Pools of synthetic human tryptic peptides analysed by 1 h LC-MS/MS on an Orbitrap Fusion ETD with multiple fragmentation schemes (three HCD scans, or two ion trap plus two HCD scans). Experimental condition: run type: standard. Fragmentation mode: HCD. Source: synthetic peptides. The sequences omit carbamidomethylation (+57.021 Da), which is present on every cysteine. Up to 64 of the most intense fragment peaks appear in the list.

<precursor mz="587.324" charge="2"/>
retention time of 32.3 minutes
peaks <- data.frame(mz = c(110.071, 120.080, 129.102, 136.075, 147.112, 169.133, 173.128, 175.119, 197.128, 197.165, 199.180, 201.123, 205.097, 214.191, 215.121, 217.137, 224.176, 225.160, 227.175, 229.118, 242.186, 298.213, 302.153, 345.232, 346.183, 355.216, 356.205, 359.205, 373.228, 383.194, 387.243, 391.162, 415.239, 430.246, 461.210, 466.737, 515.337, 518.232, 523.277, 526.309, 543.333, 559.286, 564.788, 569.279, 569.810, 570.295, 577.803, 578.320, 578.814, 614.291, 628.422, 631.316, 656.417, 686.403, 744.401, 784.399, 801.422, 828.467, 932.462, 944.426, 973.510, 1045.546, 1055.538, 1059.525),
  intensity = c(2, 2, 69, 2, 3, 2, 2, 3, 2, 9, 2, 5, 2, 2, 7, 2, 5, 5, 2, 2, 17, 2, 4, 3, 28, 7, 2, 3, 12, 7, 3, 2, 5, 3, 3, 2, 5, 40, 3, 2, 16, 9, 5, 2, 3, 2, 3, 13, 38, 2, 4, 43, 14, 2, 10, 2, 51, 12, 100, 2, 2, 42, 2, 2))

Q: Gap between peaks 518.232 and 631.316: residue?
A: The spacing of 113.084 matches leucine or isoleucine (L/I), whose residue mass is 113.084.

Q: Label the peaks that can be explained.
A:
| m/z | ion |
|---|---|
| 175.119 | y1 +R |
| 346.183 | y3 +NG |
| 461.210 | y4 +D |
| 518.232 | y5 +G |
| 631.316 | y6 +L |
| 744.401 | y7 +L |
| 801.422 | y8 +G |
| 932.462 | y9 +M |
| 466.737 | y9^2 |
| 1045.546 | y10 +L |
| 523.277 | y10^2 |
| 242.186 | b2 +KL |
| 373.228 | b3 +M |
| 430.246 | b4 +G |
| 543.333 | b5 +L |
| 656.417 | b6 +L |
| 828.467 | b8 +GD |
| 614.291 | y6-NH3 |
| 784.399 | y8-NH3 |
| 224.176 | b2-H2O |
| 225.160 | b2-NH3 |
| 355.216 | b3-H2O |
| 526.309 | b5-NH3 |
| 214.191 | a2 |
| 345.232 | a3 |
| 515.337 | a5 |
| 628.422 | a6 |
| 578.320 | prec-H2O^2 |
| 578.814 | prec-NH3^2 |
| 199.180 | LL-CO internal |
| 227.175 | LL internal |
| 302.153 | LMG internal |
| 415.239 | LMGL internal |

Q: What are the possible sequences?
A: KLMGLLGDNGR
Confidence in the match: 99%

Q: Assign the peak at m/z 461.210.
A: At m/z 461.210 the ion is y4, which denotes the last 4 residues (DNGR), charge 1+.

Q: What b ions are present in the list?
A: b2, b3, b4, b5, b6 and b8.

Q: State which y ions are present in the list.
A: y1, y3, y4, y5, y6, y7, y8, y9 and y10.